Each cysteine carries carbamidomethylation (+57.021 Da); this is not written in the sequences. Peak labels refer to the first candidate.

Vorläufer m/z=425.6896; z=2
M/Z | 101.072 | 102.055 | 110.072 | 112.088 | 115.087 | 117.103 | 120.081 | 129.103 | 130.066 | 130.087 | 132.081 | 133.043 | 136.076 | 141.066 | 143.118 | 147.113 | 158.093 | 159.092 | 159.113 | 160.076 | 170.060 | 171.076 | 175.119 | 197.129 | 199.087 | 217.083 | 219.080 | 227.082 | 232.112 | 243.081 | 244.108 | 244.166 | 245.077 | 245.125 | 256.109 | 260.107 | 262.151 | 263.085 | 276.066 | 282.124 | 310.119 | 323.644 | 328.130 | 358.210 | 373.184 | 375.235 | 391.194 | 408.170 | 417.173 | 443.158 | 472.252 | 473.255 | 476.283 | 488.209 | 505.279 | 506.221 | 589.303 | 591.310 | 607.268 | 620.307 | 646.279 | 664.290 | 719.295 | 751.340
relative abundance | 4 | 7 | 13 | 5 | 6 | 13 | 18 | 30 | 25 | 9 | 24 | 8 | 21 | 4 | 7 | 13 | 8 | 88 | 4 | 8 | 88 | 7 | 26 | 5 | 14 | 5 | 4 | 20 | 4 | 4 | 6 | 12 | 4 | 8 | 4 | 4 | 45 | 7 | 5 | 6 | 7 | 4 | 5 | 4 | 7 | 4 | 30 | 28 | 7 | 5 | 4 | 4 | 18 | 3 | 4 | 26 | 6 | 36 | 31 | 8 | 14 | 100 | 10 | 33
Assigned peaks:
| m/z | ion |
|---|---|
| 102.055 | immonium E |
| 112.088 | immonium R-17 |
| 158.093 | y1-17 |
| 159.092 | immonium W |
| 175.119 | y1 |
| 217.083 | internal TD |
| 244.108 | b2 |
| 245.077 | internal DE |
| 245.125 | y2-17 |
| 262.151 | y2 |
| 323.644 | y6-18^2+ |
| 373.184 | y3-18 |
| 391.194 | y3 |
| 417.173 | p-17^2+ |
| 488.209 | y4-18 |
| 506.221 | y4 |
| 607.268 | y5 |
| 646.279 | y6-18 |
| 664.290 | y6 |
Likeliest peptide: WGTDESR - firm, 99%
Formula: C35H51N11O14
Calculated mass: 849.3617 Da
Precursor error: +3.5 ppm
Explained intensity: 43%
Cleavages seen: 6 of 6
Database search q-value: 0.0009
Source protein: Annexin (LOC116308481, A0A6P8JAL5)
Measured neutral mass: 849.365 Da
Order taken from the database: none

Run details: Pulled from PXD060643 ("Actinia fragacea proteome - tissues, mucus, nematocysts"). Organism: Actinia fragacea. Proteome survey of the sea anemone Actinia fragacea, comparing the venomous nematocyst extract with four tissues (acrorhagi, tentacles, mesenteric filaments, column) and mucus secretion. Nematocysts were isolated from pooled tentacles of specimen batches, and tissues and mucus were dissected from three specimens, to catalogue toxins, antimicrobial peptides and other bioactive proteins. Sample details: extract: SDT buffer protein extract, trypsin digest. Digestion: trypsin. Peptides were fragmented with HCD and the spectra were recorded on Q Exactive HF.